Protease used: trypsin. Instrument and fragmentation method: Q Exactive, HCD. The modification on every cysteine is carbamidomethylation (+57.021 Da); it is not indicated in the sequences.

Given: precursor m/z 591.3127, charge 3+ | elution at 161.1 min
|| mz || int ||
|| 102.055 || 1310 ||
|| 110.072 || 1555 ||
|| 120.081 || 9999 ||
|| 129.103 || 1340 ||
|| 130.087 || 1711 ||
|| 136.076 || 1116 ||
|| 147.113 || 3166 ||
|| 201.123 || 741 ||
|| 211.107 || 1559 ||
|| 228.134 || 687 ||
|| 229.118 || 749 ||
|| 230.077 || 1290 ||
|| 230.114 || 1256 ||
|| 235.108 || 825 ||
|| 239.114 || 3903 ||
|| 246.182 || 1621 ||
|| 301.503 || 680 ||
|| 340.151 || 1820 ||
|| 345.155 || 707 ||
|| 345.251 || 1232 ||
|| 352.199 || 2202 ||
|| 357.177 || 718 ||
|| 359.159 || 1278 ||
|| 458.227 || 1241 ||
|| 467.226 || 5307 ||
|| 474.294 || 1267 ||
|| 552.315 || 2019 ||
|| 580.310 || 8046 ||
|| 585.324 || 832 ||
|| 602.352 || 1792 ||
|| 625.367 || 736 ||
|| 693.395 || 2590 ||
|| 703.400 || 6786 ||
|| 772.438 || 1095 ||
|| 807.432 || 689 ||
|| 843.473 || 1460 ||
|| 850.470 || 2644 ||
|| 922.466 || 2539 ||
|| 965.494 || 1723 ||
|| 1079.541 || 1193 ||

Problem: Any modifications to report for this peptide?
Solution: No, nothing to report.

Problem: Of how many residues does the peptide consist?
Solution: Its length is 15 residues.

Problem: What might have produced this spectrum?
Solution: THIDILNDFTQEVVK 99%

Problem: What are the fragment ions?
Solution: imm E (102.055); imm H (110.072); imm F (120.081); y1-H2O (129.103); y1-NH3 (130.087); y1 (147.113); int ID-CO (201.123); int LN (228.134); int ID (229.118); int ND (230.077); int TQ (230.114); b2 (239.114); y2 (246.182); y3 (345.251); b3 (352.199); int QEV (357.177); int TQE (359.159); int TQEV (458.227); b4 (467.226); y4 (474.294); a5 (552.315); b5 (580.310); y5-NH3 (585.324); y5 (602.352); b6 (693.395); y6 (703.400); b7 (807.432); y7 (850.470); b8 (922.466); y8 (965.494); y9 (1079.541)

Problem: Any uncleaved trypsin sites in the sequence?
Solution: Missed sites: 0.

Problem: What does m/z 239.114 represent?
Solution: The signal at m/z 239.114 is annotated b2: the first 2 residues (TH), charge 1+.